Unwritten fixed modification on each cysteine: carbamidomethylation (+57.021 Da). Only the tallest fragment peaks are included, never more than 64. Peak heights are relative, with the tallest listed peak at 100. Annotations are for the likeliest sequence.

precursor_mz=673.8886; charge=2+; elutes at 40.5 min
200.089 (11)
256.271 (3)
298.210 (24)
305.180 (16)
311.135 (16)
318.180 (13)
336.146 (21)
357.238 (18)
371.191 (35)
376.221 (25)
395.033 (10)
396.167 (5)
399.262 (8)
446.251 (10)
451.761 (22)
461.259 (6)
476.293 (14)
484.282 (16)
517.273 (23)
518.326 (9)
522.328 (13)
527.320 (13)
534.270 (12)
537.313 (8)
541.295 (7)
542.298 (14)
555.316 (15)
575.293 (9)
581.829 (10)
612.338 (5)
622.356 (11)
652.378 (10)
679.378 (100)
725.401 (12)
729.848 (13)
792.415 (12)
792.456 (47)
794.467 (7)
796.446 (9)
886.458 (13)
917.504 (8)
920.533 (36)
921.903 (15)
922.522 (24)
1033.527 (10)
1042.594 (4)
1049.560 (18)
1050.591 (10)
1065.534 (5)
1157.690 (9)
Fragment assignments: [(305.180, "y3"), (376.221, "y4"), (622.356, "y6"), (679.378, "y7"), (792.456, "y8"), (920.533, "y9"), (1049.560, "y10"), (581.829, "y11(2+)"), (298.210, "b3"), (555.316, "b5"), (1042.594, "b10"), (451.761, "y9-18(2+)"), (537.313, "b5-18"), (527.320, "a5"), (318.180, "LGF internal"), (371.191, "IEQ internal")]
Matches:
* ALIEQLGFVAASK (99%)
PTMs: none
Chemical formula: C62H103N15O18
Calculated mass: 1345.7606 Da
Error: +1.6 ppm
Cleavages seen: 8 of 12
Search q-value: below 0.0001
Protein match: 4-hydroxyphenylpyruvate dioxygenase (CCNA_02616, A0A0H3CB33)
Protein positions: 30-42
Stretches of unproven order: A1-L2, F8-V9, A11-K13

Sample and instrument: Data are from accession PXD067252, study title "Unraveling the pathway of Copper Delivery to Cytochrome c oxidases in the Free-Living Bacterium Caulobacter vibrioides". The origin of the sample is Caulobacter vibrioides NA1000. Sample details: strain: NA1000; material: whole cells. The digestion used trypsin. Instrument of acquisition: timsTOF Pro.